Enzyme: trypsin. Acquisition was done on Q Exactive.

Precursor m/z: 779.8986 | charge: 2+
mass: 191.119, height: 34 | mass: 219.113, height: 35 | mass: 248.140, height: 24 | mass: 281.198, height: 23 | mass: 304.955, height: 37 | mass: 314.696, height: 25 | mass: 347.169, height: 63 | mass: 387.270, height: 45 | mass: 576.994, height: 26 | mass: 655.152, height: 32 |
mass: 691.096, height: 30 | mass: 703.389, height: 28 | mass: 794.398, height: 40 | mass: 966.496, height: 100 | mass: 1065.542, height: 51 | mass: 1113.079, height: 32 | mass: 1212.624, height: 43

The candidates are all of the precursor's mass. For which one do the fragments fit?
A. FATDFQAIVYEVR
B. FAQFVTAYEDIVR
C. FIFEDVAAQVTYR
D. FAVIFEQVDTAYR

B.

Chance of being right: 0.99
Ion assignments: 387.270 y3, 794.398 y6, 966.496 y8, 1065.542 y9, 1212.624 y10, 219.113 b2, 347.169 b3, 191.119 a2